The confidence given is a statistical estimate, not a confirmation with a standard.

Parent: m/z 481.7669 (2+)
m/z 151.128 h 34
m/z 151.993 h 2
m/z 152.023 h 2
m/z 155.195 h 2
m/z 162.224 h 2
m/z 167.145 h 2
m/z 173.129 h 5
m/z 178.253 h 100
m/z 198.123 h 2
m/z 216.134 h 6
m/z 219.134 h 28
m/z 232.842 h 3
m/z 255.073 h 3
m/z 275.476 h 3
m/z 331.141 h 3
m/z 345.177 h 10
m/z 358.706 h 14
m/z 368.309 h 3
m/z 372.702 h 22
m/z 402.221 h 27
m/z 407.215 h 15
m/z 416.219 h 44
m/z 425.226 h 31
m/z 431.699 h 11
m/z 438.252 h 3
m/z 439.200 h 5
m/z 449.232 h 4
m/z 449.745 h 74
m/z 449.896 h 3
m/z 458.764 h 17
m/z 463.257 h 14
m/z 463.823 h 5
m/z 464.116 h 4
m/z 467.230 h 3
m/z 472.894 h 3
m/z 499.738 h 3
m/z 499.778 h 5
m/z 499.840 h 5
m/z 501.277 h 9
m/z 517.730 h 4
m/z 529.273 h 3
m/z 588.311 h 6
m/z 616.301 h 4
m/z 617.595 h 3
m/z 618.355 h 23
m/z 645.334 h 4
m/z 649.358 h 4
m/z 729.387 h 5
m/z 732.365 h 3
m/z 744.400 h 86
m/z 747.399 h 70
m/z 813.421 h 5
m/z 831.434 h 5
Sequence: SKERSGVSL
P(correct): 0.99
Molecular formula: C39H71N13O15; Calculated mass: 961.5193 Da; Matched intensity: 45%; Measured neutral mass: 961.519 Da; Order not fixed by the main ion series: none
Fragment ions:
mz,ion
219.134,y2 +SL
618.355,y6
747.399,y7 +E
438.252,y8²⁺ +K
216.134,b2 +SK
345.177,b3 +E
501.277,b4 +R
588.311,b5 +S
645.334,b6 +G
744.400,b7 +V
372.702,b7²⁺
831.434,b8 +S
416.219,b8²⁺
729.387,y7-H2O
198.123,b2-H2O
813.421,b8-H2O
407.215,b8-H2O²⁺

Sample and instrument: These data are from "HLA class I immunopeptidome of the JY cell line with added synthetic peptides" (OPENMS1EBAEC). The sample was prepared from Homo sapiens. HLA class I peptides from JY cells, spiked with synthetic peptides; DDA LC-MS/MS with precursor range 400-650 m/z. Conditions of this sample: strain: JY cell line. Prep note: protease digestion skipped. The experiment used CID for fragmentation.